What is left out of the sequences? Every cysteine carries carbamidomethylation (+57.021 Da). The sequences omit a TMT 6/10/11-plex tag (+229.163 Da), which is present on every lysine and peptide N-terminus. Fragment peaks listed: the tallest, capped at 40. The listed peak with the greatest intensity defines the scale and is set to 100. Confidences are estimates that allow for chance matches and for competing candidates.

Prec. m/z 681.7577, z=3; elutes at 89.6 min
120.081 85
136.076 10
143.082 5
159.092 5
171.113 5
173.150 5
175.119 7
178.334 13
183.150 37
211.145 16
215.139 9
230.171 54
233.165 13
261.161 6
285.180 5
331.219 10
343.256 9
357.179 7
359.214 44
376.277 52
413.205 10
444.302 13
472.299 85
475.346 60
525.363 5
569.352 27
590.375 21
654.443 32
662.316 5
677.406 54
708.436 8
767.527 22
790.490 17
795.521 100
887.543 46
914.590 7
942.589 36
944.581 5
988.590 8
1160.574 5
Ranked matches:
1. ELPLIFITPLSDVK	secure, 99%
Modifications: only the fixed ones
Molecular formula: C92[13C]8H165N17[15N]2O25
Cleavages seen: 12 of 13
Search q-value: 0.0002
Protein: Titin (TTN, Q8WZ42)
Precursor neutral mass: 2042.251 Da
Peak annotations:
120.081 85 F immonium
136.076 10 n/a
143.082 5 n/a
159.092 5 n/a
171.113 5 n/a
173.150 5 n/a
175.119 7 n/a
178.334 13 n/a
183.150 37 int(LP-CO)
211.145 16 int(LP)
215.139 9 int(IT)
230.171 54 cleaved tag
233.165 13 int(IF-CO)
261.161 6 int(IF)
285.180 5 n/a
331.219 10 a1
343.256 9 n/a
357.179 7 n/a
359.214 44 b1
376.277 52 y1
413.205 10 int(PLSD)
444.302 13 a2
472.299 85 b2
475.346 60 y2
525.363 5 n/a
569.352 27 b3
590.375 21 y3
654.443 32 n/a
662.316 5 n/a
677.406 54 y4
708.436 8 n/a
767.527 22 a5
790.490 17 y5
795.521 100 b5
887.543 46 y6
914.590 7 a6
942.589 36 b6
944.581 5 n/a
988.590 8 y7
1160.574 5 n/a

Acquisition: The origin of the sample is Homo sapiens. The study screens proteins in lower extremity arteries from patients with type 2 diabetes and from non-diabetic controls to find therapeutic targets for diabetic vascular complications. Three diabetic and three control artery samples, obtained at amputation, were labelled with a 6-plex TMT and measured together in repeated injections. Sample conditions: material: lower extremity artery. Proteins were cut into peptides with trypsin. Fragmentation by HCD; spectra measured on TripleTOF 5600.